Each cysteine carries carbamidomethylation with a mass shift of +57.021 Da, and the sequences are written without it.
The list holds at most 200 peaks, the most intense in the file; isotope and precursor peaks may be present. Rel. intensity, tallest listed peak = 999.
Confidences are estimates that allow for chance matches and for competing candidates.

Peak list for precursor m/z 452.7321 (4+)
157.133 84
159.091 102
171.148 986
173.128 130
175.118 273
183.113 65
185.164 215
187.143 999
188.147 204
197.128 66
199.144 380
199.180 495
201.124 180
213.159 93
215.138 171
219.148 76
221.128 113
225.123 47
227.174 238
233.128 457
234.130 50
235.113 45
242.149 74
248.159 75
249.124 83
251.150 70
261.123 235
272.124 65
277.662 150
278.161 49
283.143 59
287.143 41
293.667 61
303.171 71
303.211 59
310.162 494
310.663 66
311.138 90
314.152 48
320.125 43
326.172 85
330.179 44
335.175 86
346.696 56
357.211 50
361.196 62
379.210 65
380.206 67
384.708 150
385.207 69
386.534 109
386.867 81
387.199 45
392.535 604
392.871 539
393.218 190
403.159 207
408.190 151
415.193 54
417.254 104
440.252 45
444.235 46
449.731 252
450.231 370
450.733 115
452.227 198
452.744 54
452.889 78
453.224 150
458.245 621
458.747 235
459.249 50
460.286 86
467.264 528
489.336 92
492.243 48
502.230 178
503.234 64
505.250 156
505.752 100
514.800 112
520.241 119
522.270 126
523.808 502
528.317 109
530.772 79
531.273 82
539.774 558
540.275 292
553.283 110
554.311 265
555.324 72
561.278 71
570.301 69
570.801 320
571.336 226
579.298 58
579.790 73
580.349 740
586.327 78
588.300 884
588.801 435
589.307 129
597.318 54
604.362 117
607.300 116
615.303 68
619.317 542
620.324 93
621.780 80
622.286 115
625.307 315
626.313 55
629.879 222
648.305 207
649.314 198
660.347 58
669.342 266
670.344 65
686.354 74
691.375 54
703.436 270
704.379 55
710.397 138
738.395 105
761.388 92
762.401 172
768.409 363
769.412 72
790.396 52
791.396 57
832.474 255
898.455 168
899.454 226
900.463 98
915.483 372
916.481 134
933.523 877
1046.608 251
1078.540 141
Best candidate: FTVDGIPYFVDHNKR
Probability correct: 0.99
Elemental formula: C84H122N22O23; Calculated mass: 1806.9053 Da; Error: -3.3 ppm; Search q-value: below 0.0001; Measured neutral mass: 1806.899 Da; Residues whose order the peaks leave open: F1-T2, V3-G5
Matched peaks: 588.300 is y9^2+; 458.245 is y7^2+; 392.535 is y9^3+; 539.774 is y8^2+; 392.871 is y9^3+ M+1; 588.801 is y9^2+ M+1; 915.483 is y7; 768.409 is y6; 540.275 is y8^2+ M+1; 175.118 is y1; 669.342 is y5; 554.311 is y4; 449.731 is y7-17^2+; 458.747 is y7^2+ M+1; 502.230 is b5-18; 898.455 is y7-17; 408.190 is internal PYF; 277.662 is y4^2+; 384.708 is y6^2+; 1078.540 is y8; 916.481 is y7 M+1; 589.307 is y9^2+ M+2; 520.241 is b5; 622.286 is internal PYFVD; 221.128 is a2; 417.254 is y3; 335.175 is y5^2+; 326.172 is y5-18^2+; 249.124 is b2; 531.273 is y8-18^2+ M+1; 530.772 is y8-18^2+; 579.790 is y9-17^2+; 769.412 is y6 M+1; 385.207 is internal VDGI; 615.303 is b6-18; 380.206 is internal HNK; 272.124 is internal VDG; 670.344 is y5 M+1; 503.234 is b5-18 M+1; 303.211 is y2; 579.298 is y9-18^2+; 459.249 is y7^2+ M+2; 278.161 is y4^2+ M+1; 492.243 is a5; 330.179 is b3-18
Likely co-fragmented peptide: YRGFTIPEAFR, charge 3, m/z 452.91; its peaks: 522.270 is y4; 619.317 is y5; 625.307 is b5; 738.395 is b6

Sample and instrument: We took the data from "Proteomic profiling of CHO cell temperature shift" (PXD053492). This sample is of Cricetulus griseus origin. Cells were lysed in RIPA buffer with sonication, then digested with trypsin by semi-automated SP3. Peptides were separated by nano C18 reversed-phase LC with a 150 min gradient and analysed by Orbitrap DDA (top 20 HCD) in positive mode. Experimental condition: strain: CHO-K1 (monoclonal antibody producing); material: cells; medium: SFM-II; treatment: 37 °C (no shift). The protein sample was treated with trypsin for digestion. Mass spectrometer: Orbitrap Eclipse. Fragmentation method: HCD.